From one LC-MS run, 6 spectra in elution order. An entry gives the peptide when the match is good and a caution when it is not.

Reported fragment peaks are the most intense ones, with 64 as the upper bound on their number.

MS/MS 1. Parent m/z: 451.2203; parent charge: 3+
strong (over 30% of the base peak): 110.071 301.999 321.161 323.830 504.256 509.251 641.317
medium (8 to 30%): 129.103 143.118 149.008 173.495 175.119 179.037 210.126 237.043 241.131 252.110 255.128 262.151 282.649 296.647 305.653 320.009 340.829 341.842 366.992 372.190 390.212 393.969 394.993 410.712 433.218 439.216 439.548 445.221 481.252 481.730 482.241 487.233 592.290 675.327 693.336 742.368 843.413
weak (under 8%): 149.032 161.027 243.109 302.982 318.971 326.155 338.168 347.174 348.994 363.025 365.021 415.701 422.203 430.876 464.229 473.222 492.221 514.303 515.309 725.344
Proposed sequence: (ac)-SKNHTTHNQSR [0.90]
PTMs: acetylation on the N-terminus
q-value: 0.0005
What each peak is: 175.119 [y1], 262.151 [y2], 390.212 [y3], 504.256 [y4], 641.317 [y5], 321.161 [y5++], 742.368 [y6], 843.413 [y7], 422.203 [y7++], 372.190 [b3], 509.251 [b4], 255.128 [b4++], 305.653 [b5++], 481.730 [b8++], 487.233 [y4-NH3], 725.344 [y6-NH3], 492.221 [b4-NH3], 592.290 [b5-H2O], 296.647 [b5-H2O++], 693.336 [b6-H2O], 347.174 [b6-H2O++], 415.701 [b7-H2O++], 473.222 [b8-NH3++], 481.252 [a4], 445.221 [parent-H2O+++], 243.109 [internal NQ], 252.110 [internal NH], 110.071 [H immonium]

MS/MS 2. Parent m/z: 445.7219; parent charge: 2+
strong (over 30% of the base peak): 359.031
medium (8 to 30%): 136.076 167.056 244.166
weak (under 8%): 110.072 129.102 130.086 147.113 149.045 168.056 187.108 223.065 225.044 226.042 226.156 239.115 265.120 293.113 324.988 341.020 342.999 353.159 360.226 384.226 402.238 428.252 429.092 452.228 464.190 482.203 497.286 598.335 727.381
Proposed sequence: YETHNVK [0.85]
PTMs: none
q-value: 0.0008
Specificity: one end was not made by the enzyme
What each peak is: 147.113 [y1], 360.226 [y3], 497.286 [y4], 598.335 [y5], 727.381 [y6], 293.113 [b2], 129.102 [y1-H2O], 130.086 [y1-NH3], 265.120 [a2], 353.159 [internal THN], 452.228 [internal THNV], 482.203 [internal ETHN], 110.072 [H immonium], 136.076 [Y immonium]

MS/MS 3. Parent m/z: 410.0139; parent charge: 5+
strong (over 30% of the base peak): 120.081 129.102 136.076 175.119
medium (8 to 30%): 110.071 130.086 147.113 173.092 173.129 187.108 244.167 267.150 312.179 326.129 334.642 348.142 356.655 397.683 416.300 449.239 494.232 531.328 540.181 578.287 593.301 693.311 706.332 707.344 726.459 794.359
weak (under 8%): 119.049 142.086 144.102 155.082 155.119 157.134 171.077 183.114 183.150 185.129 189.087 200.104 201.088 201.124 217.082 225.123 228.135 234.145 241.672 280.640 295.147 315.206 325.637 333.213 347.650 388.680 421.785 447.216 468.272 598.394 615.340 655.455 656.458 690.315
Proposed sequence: K(cm)KVLAQYYTVTDEHHR [0.40]; else KK(cm)VLAQYYTVTDEHHR [0.35]
Localization is not certain.
What each peak is for the first candidate: 175.119 [y1], 312.179 [y2], 449.239 [y3], 225.123 [y3++], 578.287 [y4], 693.311 [y5], 794.359 [y6], 397.683 [y6++], 447.216 [y7++], 315.206 [b2], 598.394 [b5], 726.459 [b6], 295.147 [y2-NH3], 280.640 [y4-H2O++], 388.680 [y6-H2O++], 110.071 [H immonium], 136.076 [Y immonium]

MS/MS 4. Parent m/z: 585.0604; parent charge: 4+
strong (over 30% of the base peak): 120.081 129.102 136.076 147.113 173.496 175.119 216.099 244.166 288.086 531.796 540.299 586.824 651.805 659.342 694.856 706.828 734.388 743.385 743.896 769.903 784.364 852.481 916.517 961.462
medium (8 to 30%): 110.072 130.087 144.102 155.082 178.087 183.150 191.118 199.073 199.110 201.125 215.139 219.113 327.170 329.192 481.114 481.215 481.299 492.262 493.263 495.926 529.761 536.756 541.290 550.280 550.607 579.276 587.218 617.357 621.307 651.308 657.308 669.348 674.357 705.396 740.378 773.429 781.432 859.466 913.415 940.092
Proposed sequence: unknown

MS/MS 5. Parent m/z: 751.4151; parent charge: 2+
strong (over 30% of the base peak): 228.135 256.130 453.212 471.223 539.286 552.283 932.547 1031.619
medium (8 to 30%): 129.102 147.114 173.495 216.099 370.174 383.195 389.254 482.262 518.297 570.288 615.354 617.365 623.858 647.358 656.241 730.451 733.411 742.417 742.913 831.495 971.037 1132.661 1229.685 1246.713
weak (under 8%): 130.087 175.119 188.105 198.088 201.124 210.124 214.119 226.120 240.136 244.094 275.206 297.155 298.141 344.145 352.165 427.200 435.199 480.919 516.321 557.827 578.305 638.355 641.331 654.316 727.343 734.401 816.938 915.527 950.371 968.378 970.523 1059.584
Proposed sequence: (fo)-AGVNTVTTLVENKK [0.90]
PTMs: formylation on the N-terminus
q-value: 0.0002
What each peak is: 147.114 [y1], 275.206 [y2], 389.254 [y3], 518.297 [y4], 617.365 [y5], 730.451 [y6], 831.495 [y7], 932.547 [y8], 1031.619 [y9], 1132.661 [y10], 1246.713 [y11], 623.858 [y11++], 256.130 [b3], 370.174 [b4], 471.223 [b5], 570.288 [b6], 129.102 [y1-H2O], 130.087 [y1-NH3], 915.527 [y8-NH3], 557.827 [y10-H2O++], 1229.685 [y11-NH3], 352.165 [b4-H2O], 453.212 [b5-H2O], 552.283 [b6-H2O], 654.316 [b7-NH3], 228.135 [a3], 742.417 [parent-H2O++], 742.913 [parent-NH3++], 188.105 [internal NT-CO], 198.088 [internal NT-H2O], 201.124 [internal TV], 214.119 [internal VN], 216.099 [internal NT], 244.094 [internal EN]

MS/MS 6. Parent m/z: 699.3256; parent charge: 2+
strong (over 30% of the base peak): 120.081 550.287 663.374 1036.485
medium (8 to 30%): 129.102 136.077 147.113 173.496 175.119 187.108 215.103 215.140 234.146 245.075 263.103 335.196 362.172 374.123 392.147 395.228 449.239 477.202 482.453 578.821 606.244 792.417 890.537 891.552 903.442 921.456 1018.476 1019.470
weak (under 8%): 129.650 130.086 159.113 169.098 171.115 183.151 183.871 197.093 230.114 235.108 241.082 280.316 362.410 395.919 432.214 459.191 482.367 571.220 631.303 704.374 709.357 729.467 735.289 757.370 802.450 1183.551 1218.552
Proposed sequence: (fo)-SVFDEELTNTSK [0.85]
PTMs: formylation on the N-terminus
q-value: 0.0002
What each peak is: 147.113 [y1], 234.146 [y2], 335.196 [y3], 449.239 [y4], 550.287 [y5], 663.374 [y6], 792.417 [y7], 921.456 [y8], 1036.485 [y9], 1183.551 [y10], 215.103 [b2], 362.172 [b3], 477.202 [b4], 606.244 [b5], 735.289 [b6], 129.102 [y1-H2O], 130.086 [y1-NH3], 432.214 [y4-NH3], 903.442 [y8-H2O], 1018.476 [y9-H2O], 1019.470 [y9-NH3], 197.093 [b2-H2O], 459.191 [b4-H2O], 187.108 [a2], 215.140 [internal LT], 235.108 [internal FD-CO], 263.103 [internal FD], 374.123 [internal DEE], 392.147 [internal FDE], 120.081 [F immonium]

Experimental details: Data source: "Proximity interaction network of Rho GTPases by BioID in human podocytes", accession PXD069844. Organism of origin: Homo sapiens. Conditions of this sample: material: immortalized podocytes, streptavidin pulldown; treatment: BioID bait Cdc42; genotype: wild type. The protease used was trypsin. Acquisition instrument: Orbitrap Fusion.